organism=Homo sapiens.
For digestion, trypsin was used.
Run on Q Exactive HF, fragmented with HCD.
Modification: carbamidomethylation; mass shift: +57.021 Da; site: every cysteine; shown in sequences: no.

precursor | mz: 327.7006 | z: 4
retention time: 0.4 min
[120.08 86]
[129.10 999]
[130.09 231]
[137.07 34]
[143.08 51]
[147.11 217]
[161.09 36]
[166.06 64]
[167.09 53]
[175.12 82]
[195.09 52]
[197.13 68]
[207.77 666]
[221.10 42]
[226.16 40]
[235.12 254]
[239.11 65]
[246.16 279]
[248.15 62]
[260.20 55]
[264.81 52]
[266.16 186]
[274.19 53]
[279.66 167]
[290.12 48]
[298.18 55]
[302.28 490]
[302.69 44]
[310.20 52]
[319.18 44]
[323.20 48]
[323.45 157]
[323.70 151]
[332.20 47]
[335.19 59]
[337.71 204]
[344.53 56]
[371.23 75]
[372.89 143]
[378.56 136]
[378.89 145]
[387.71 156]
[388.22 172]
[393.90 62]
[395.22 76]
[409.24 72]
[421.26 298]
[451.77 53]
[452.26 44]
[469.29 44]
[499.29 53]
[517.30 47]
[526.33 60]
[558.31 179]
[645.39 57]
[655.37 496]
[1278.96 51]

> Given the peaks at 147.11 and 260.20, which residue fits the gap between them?
Gap 113.09: leucine or isoleucine (L/I), residue mass 113.08.

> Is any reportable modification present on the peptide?
No, none.

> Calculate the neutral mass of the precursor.
The m/z less the proton mass (1.00728), all multiplied by 4, is 1306.773 Da.

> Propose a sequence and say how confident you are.
* HKPKATKEQLK (very high)

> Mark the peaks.
y1 = 147.11, y2 = 260.20, y4 = 517.30, y5 = 645.39, y5++ = 323.20, y7++ = 409.24, b2 = 266.16, b4++ = 246.16, b6++ = 332.20, y1-H2O = 129.10, y1-NH3 = 130.09, y3-NH3 = 371.23, y4-H2O = 499.29, b2-H2O = 248.15, b8-H2O++ = 451.77, b8-NH3++ = 452.26, p-NH3++++ = 323.45, int(PKATK) = 526.33, p-NH3++++ iso1 = 323.70